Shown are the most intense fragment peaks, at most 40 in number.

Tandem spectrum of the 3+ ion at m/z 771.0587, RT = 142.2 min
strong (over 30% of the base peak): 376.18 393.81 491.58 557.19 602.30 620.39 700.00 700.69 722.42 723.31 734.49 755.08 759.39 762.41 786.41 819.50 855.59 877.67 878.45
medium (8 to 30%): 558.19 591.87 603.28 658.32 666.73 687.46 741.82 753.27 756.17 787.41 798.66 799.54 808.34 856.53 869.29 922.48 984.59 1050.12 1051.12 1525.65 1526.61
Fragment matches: y1 +K(tmt) 376.18, y5 786.41, y5 2+ 393.81, y12 2+ 722.42, b7 755.08, b15 1525.65, y5 M+1 787.41
Call: EGWDPAVLASEGLEAPPSEK(tmt)
Probability correct: 80%
Measured neutral mass: 2310.154 Da

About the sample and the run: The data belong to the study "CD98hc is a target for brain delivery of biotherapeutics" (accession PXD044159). Species sampled: Homo sapiens. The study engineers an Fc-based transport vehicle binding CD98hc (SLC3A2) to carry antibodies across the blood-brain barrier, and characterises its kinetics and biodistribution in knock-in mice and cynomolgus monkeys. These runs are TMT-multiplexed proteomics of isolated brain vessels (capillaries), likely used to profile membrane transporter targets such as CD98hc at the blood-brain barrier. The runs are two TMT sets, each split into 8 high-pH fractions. The proteins were cleaved with trypsin. Instrument and fragmentation method: Orbitrap Fusion, CID. Low-resolution MS/MS; allow 0.5 m/z on fragment masses.